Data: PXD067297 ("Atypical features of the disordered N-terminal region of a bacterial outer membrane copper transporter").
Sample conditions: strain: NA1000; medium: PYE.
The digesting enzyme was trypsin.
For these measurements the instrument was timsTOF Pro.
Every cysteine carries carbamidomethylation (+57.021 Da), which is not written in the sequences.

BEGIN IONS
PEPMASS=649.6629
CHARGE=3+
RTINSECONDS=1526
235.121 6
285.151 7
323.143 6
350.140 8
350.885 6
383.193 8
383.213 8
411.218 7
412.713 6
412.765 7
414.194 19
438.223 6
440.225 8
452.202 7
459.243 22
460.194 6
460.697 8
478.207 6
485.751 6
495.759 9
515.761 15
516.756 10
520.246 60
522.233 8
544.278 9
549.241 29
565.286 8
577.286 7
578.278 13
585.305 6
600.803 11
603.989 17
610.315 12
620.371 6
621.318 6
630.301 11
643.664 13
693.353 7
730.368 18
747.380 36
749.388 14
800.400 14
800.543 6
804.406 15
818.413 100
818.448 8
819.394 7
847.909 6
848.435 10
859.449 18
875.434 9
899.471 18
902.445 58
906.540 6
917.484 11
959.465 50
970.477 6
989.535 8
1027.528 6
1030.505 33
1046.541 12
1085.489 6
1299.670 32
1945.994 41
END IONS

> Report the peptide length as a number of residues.
Peptide length = 19 residues.

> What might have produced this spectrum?
HPDQAVVAVAGPIDHGQVH, confident

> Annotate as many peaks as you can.
235.121 [b2], 323.143 [internal HGQ], 350.140 [b3], 383.193 [internal GPID], 440.225 [y4], 459.243 [b9^2], 460.194 [b4-18], 478.207 [b4], 485.751 [b10-18^2], 515.761 [y10^2], 549.241 [b5], 565.286 [y11^2], 577.286 [y5], 600.803 [y12^2], 610.315 [internal PDQAVV], 630.301 [b6-18], 643.664 [p-18^3], 747.380 [b7], 800.400 [b8-18], 818.413 [b8], 848.435 [y17-17^2], 899.471 [b9-18], 902.445 [y8], 917.484 [b9], 959.465 [y9], 1027.528 [b11-18], 1030.505 [y10], 1299.670 [y13]